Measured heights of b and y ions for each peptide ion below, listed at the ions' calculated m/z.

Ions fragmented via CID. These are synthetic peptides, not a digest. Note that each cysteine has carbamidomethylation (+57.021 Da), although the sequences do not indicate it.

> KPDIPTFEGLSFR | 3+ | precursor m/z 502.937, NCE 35
464.742 100 "b8++"
579.325 74 "y5+"
409.219 60 "y3+"
549.795 39 "b10++"
454.266 33 "b4+"
493.253 26 "b9++"
322.187 20 "y2+"
593.311 18 "b11++"
428.222 17 "y7++"
522.303 16 "y4+"
652.366 15 "b6+"
799.435 14 "b7+"
708.367 14 "y6+"
527.272 9 "y9++"
354.687 8 "y6++"
400.221 5 "b7++"
326.687 5 "b6++"
928.477 3 "b8+"
261.655 3 "y4++"
290.166 3 "y5++"
985.499 3 "b9+"
666.845 2 "b12++"
855.436 2 "y7+"
551.319 2 "b5+"
341.182 1 "b3+"
175.119 1 "y1+"
226.155 1 "b2+"
171.095 1 "b3++"
276.163 1 "b5++"
205.113 1 "y3++"
1053.536 1 "y9+"
956.484 1 "y8+"

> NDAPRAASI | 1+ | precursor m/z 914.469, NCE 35
685.399 100 "y7+"
614.362 6 "y6+"
554.268 3 "b5+"
517.309 2 "y5+"
783.374 2 "b8+"
800.426 1 "y8+"
696.342 1 "b7+"
625.305 1 "b6+"
290.171 1 "y3+"
361.208 1 "y4+"
398.167 1 "b4+"
301.114 1 "b3+"

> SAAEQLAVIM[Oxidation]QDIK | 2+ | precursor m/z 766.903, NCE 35
933.507 100 "y8+"
650.318 97 "y5+"
862.470 91 "y7+"
883.488 47 "b9+"
600.299 39 "b6+"
671.336 39 "b7+"
1046.591 33 "y9+"
1386.693 31 "b13+"
503.282 22 "y4+"
1030.524 20 "b10+"
1174.650 16 "y10+"
1158.582 13 "b11+"
1273.609 12 "b12+"
359.156 12 "b4+"
687.869 10 "y12++"
375.224 10 "y3+"
487.215 10 "b5+"
260.197 7 "y2+"
652.350 5 "y11++"
770.404 5 "b8+"
587.829 3 "y10++"
1303.693 2 "y11+"
230.114 2 "b3+"
723.387 2 "y13++"
467.257 1 "y8++"
1374.730 1 "y12+"
763.402 1 "y6+"
431.739 1 "y7++"

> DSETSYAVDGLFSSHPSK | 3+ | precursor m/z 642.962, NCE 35
798.389 100 "y15++"
798.844 100 "b15++"
862.910 82 "y16++"
704.349 70 "y13++"
747.865 69 "y14++"
622.817 42 "y12++"
789.389 10 "y7+"
587.299 7 "y11++"
433.157 6 "b4+"
520.189 6 "b5+"
683.252 5 "b6+"
537.764 4 "y10++"
395.198 4 "y7++"
203.066 4 "b2+"
480.251 3 "y9++"
555.289 3 "y5+"
331.198 3 "y3+"
468.257 3 "y4+"
332.109 3 "b3+"
1138.490 2 "b11+"
1025.406 2 "b10+"
959.495 2 "y9+"
754.289 1 "b7+"
890.887 1 "b17++"
968.384 1 "b9+"
853.357 1 "b8+"
1074.521 1 "y10+"
451.740 1 "y8++"
906.426 1 "y17++"
321.664 1 "y6++"
642.321 1 "y6+"
278.148 1 "y5++"
234.145 1 "y2+"
1244.627 1 "y12+"
1494.722 1 "y14+"

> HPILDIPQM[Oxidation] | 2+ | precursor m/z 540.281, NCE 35
391.165 100 "y3+"
689.398 95 "b6+"
914.509 17 "b8+"
166.053 4 "y1+"
504.249 4 "y4+"
576.314 3 "b5+"
786.451 2 "b7+"
294.112 2 "y2+"
235.119 2 "b2+"
461.287 2 "b4+"
457.758 1 "b8++"
619.276 1 "y5+"
845.444 1 "y7+"
393.729 1 "b7++"
732.360 1 "y6+"
348.203 1 "b3+"
288.661 1 "b5++"
942.496 1 "y8+"
345.203 1 "b6++"
231.147 1 "b4++"

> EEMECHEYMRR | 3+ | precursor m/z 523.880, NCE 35
656.273 100 "y9++"
590.753 57 "y8++"
526.232 30 "y7++"
313.166 24 "y4++"
446.216 24 "y6++"
377.687 13 "y5++"
259.092 7 "b2+"
720.794 5 "y10++"
175.119 4 "y1+"
698.260 4 "b10++"
462.261 2 "y3+"
625.324 2 "y4+"
473.157 2 "b7++"
945.308 1 "b7+"
754.366 1 "y5+"
331.220 1 "y2+"
408.636 1 "b6++"
166.114 1 "y2++"
679.206 1 "b5+"
554.689 1 "b8++"
1239.411 1 "b9+"
891.425 1 "y6+"

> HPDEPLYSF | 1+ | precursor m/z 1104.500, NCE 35
967.441 100 "y8+"
626.318 87 "y5+"
852.389 52 "b7+"
755.361 47 "y6+"
939.421 43 "b8+"
479.188 21 "b4+"
870.388 17 "y7+"
689.325 9 "b6+"
416.182 6 "y3+"
576.241 3 "b5+"
529.266 2 "y4+"
350.146 1 "b3+"

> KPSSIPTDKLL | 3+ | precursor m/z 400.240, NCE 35
513.303 100 "b5+"
343.708 84 "y6++"
400.219 17 "b4+"
400.250 17 "y7++"
313.187 10 "b3+"
534.308 9 "b10++"
686.408 7 "y6+"
226.155 6 "b2+"
589.356 4 "y5+"
257.155 4 "b5++"
356.205 4 "b7++"
488.308 3 "y4+"
132.102 2 "y1+"
305.682 2 "b6++"
295.181 1 "y5++"
373.281 1 "y3+"
244.658 1 "y4++"
535.808 1 "y10++"
413.719 1 "b8++"
187.144 1 "y3++"
245.186 1 "y2+"
157.097 1 "b3++"
487.282 1 "y9++"
610.356 1 "b6+"
954.525 1 "b9+"

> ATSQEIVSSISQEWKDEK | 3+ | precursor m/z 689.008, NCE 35
946.965 100 "y16++"
839.420 37 "y14++"
774.899 27 "y13++"
668.823 18 "y11++"
903.442 18 "b9+"
903.449 18 "y15++"
718.357 13 "y12++"
895.434 6 "b16++"
997.489 3 "y17++"
276.155 2 "y2+"
517.225 2 "b5+"
630.309 2 "b6+"
525.249 2 "y8++"
581.791 1 "y9++"
729.378 1 "b7+"
388.183 1 "b4+"
1231.616 1 "b12+"
705.357 1 "y5+"
1049.490 1 "y8+"
391.182 1 "y3+"
834.399 1 "y6+"
353.182 1 "y5++"
816.410 1 "b8+"
962.458 1 "y7+"
519.277 1 "y4+"
417.703 1 "y6++"
260.124 1 "b3+"
260.142 1 "y4++"
1016.526 1 "b10+"
1249.606 1 "y10+"
1162.574 1 "y9+"
1103.558 1 "b11+"
1336.638 1 "y11+"
1546.738 1 "b14+"
1360.659 1 "b13+"
1435.706 1 "y12+"
1548.790 1 "y13+"
1677.833 1 "y14+"